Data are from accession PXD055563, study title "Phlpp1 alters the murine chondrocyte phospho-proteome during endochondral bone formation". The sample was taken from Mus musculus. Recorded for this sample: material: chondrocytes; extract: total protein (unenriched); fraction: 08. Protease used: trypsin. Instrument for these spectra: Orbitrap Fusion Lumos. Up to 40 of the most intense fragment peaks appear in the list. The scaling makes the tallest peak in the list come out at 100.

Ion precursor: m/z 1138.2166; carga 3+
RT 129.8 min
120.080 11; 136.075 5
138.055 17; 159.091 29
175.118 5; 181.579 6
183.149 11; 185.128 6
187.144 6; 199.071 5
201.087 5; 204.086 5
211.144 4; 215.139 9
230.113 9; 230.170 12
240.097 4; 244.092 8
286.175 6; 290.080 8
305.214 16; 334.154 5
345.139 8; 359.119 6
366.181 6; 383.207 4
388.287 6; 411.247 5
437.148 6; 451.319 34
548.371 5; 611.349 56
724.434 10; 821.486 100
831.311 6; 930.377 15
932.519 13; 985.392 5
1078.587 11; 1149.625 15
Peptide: TQDQDENVALEAC[+57.0215]EFWLTLAEQPIC[+57.0215]K[+304.2071], fairly high, 90%
Elemental formula: C142[13C]7H231N35[15N]2O50S2; Monoisotopic mass: 3411.6287 Da; Mass error: -0.2 ppm; Share of listed intensity explained: 83%; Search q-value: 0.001; From protein: Transportin-1 (Tnpo1, Q8BFY9); Species: Mus musculus; Residues whose order the peaks leave open: T1-Q2, Q4-N7, A9-L19, E21-Q22
What each peak is: 120.08 -> imm(F); 159.09 -> imm(W); 183.15 -> internal PI-CO; 185.13 -> internal AL; 187.14 -> internal LT-CO; 201.09 -> internal EA; 211.14 -> internal PI; 215.14 -> internal LT; 230.11 -> b2; 244.09 -> internal QD; 286.18 -> internal TLA; 290.08 -> internal C[+57.0215]E; 305.21 -> whole tag; 334.15 -> internal FW; 345.14 -> b3; 359.12 -> internal DQD; 411.25 -> y4^2+; 437.15 -> internal C[+57.0215]EF; 451.32 -> y1; 611.35 -> y2; 724.43 -> y3; 821.49 -> y4; 831.31 -> b7; 930.38 -> b8; 932.52 -> y5-NH3; 1078.59 -> y6; 1149.63 -> y7